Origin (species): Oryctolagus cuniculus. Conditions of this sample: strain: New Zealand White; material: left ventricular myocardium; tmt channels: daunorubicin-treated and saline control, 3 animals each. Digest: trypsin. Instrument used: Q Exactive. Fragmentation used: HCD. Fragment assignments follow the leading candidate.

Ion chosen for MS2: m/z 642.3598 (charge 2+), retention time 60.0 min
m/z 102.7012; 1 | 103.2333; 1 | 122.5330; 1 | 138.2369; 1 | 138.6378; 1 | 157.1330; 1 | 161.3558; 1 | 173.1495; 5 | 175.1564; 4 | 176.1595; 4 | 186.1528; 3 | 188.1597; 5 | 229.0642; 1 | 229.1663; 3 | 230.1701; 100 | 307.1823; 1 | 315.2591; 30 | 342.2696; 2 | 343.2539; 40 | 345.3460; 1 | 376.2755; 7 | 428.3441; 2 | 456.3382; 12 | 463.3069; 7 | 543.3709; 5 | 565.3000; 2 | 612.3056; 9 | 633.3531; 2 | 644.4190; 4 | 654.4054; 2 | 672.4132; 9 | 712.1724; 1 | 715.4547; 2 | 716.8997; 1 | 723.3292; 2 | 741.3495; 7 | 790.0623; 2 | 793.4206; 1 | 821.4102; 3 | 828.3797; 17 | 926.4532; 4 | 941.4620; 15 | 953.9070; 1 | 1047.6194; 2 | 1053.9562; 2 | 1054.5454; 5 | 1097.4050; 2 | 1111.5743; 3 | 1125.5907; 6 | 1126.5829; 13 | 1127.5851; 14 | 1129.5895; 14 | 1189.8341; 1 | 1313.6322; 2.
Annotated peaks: cleaved tag at 230.17 | a1 at 315.26 | b1 at 343.25 | y1 at 376.28 | a2 at 428.34 | b2 at 456.34 | y2 at 463.31 | b3 at 543.37 | y3 at 612.31 | precursor-H2O++ at 633.35 | a4 at 644.42 | b4-H2O at 654.41 | b4 at 672.41 | y4 at 741.35 | a5 at 793.42 | b5 at 821.41 | y5 at 828.38 | y6 at 941.46
Call: [+229.1629]-IISEC[+45.9877]SK[+229.1629] (0.99)
PTMs: a TMT 6/10/11-plex tag on the N-terminus, methylthio (MMTS) blocking on C5 and a TMT 6/10/11-plex tag on K7; Calculated mass: 1282.7031 Da; Precursor error: +1.5 ppm; Cleavages seen: 6 of 6; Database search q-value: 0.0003; From protein: Mitochondrial import receptor subunit TOM70 (TOMM70, G1SF32); Taxon: Oryctolagus cuniculus